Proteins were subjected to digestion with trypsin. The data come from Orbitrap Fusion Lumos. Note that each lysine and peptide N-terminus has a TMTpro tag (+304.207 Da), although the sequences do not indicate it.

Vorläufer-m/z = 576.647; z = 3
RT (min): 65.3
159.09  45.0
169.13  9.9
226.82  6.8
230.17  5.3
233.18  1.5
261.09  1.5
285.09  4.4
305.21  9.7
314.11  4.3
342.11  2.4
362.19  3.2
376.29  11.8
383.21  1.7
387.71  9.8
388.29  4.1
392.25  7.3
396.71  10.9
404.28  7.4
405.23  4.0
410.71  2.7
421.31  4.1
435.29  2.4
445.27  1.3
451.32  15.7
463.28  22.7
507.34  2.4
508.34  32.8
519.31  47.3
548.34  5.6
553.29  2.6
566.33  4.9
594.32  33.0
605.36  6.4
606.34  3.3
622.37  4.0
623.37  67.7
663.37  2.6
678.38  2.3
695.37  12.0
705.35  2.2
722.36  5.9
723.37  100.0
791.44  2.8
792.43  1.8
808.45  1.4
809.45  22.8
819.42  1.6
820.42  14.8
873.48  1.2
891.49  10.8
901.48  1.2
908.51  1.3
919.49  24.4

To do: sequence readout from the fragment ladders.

The uncharged mass of the precursor at m/z 576.647 (3+) is 1726.919 Da.

The y-ion series, read from the C-terminus, with a start of 19.018 (water plus a proton):
y1 451.32: +432.30 = K(+304.21)
y2 508.34: +57.02 = G
y3 623.37: +115.03 = perhaps D
y4 809.45: +186.08 = W
y5 908.51: +99.06 = V
Going from the last y ion to the whole peptide (MH+): 819.42 = a gap, not read here

The b series goes from the N-terminus, and its starting value is a proton (1.007):
b1 392.25: +391.24 = S with the terminal +304.21
b2 463.28: +71.03 = A
b3 594.32: +131.04 = M
b4 723.37: +129.05 = E
b5 820.42: +97.05 = P
b6 919.49: +99.07 = V

The steps fix SAMEPVW[115.03]GK, where a mass stands for residues that they leave open.

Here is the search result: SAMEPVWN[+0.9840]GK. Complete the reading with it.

The gap of 115.03 is N[+0.9840], calculated 115.027.
The peptide's calculated mass is 1726.921 Da.

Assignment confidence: near certain, 99%
Peak labels: imm. W = 159.09, int ME = 261.09, cleaved tag = 305.21, int PVW = 383.21, b1 = 392.25, y4-NH3++ = 396.71, y4++ = 405.23, a2 = 435.29, b2-H2O = 445.27, y1 = 451.32, b2 = 463.28, y2 = 508.34, a3 = 566.33, b3 = 594.32, y3-H2O = 605.36, y3-NH3 = 606.34, y3 = 623.37, a4 = 695.37, b4-H2O = 705.35, b4 = 723.37, y4-H2O = 791.44, y4-NH3 = 792.43, y4 = 809.45, b5 = 820.42, y5-NH3 = 891.49, b6-H2O = 901.48, y5 = 908.51, b6 = 919.49